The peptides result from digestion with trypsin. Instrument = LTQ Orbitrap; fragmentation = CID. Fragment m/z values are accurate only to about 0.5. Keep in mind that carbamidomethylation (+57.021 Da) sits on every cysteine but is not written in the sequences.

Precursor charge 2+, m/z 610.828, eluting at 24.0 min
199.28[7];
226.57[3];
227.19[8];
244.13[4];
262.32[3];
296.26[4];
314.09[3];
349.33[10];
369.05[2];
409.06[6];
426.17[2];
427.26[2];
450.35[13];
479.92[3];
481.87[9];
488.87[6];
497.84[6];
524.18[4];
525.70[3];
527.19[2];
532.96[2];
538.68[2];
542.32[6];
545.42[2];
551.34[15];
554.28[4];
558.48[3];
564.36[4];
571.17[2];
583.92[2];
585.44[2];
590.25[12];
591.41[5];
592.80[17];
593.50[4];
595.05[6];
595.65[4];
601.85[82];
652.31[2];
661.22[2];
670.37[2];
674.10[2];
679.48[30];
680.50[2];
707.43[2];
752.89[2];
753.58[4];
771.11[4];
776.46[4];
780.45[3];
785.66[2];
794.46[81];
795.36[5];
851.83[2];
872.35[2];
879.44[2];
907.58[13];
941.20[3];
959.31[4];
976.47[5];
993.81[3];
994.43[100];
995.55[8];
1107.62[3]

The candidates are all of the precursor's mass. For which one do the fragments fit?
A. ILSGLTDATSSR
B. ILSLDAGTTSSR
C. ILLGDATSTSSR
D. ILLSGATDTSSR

ILSLDAGTTSSR, candidate B. Looking at matched b and y ions, we get 16 for A, 19 for B, 11 for C and 14 for D.

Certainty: 0.99
Ion assignments: a2 at 199.28 | b2 at 227.19 | y2-H2O at 244.13 | y2 at 262.32 | b3-H2O at 296.26 | y3 at 349.33 | b4 at 427.26 | y4 at 450.35 | y10^2 at 497.84 | b5 at 542.32 | y5 at 551.34 | a6 at 585.44 | y6-H2O at 590.25 | precursor-H2O^2 at 601.85 | b7-H2O at 652.31 | b7 at 670.37 | y7 at 679.48 | y7 iso1 at 680.50 | b8-H2O at 753.58 | y8-H2O at 776.46 | y8 at 794.46 | y8 iso1 at 795.36 | y9 at 907.58 | y10-H2O at 976.47 | y10 at 994.43 | y10 iso1 at 995.55 | y11 at 1107.62